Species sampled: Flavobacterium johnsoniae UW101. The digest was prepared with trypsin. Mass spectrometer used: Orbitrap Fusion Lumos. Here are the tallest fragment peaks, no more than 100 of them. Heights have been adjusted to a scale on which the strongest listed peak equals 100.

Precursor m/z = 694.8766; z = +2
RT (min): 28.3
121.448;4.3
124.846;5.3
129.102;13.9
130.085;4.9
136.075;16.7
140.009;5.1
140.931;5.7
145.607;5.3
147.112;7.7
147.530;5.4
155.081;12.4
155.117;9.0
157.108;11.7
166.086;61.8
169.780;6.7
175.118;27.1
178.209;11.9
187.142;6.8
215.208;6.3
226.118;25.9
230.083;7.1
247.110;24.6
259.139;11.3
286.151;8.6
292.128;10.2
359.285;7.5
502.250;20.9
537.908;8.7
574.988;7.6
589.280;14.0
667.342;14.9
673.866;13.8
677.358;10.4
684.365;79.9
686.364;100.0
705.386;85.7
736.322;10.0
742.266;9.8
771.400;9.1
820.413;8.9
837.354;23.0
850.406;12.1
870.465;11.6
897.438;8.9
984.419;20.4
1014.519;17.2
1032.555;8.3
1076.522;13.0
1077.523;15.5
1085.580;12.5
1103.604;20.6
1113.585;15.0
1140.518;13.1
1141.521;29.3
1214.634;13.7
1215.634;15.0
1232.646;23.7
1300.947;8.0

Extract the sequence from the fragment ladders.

A precursor at m/z 694.8766 with charge 2+ means a neutral mass of 1387.739 Da.

With water plus a proton (19.018) as the starting point, the y ladder from the C-terminus reads:
y1 175.118: +156.100 = R
y ion 705.386: +530.268 = a gap, not read here
y ion 820.413: +115.027 = D
y ion 1103.604: +283.191 = a gap, not read here
y ion 1232.646: +129.042 = E
The whole peptide (MH+) lies 156.10 above the last y ion, matching R

b ions, from the N-terminus, starting at a proton (1.007):
b2 286.151: +285.144 = possibly E + R, or V + W
b ion 684.365: +398.214 = a gap, not read here
b ion 771.400: +87.035 = S
b ion 870.465: +99.065 = V
b ion 1014.519: +144.054 = possibly G + S
b ion 1113.585: +99.066 = V
b ion 1214.634: +101.049 = T
Step from the final b ion to the whole peptide (MH+ - H2O): 156.10 = R

These singly charged ions give only part of the sequence: RE[283.191 Da]DSV[144.054 Da]VTR.

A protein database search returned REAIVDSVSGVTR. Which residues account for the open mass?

AIV weighs 283.190, for the gap of 283.191.
SG weighs 144.053, for the gap of 144.054.
The peptide's calculated mass is 1387.742 Da.

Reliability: 0.99
What each peak is:
157.108  y1-H2O
175.118  y1
259.139  y2-NH3
286.151  b2
667.342  b6-NH3
684.365  b6
686.364  prec-NH3^2
705.386  y7
771.400  b7
820.413  y8
870.465  b8
1014.519  b10
1103.604  y11
1113.585  b11
1214.634  b12
1215.634  b12 13C
1232.646  y12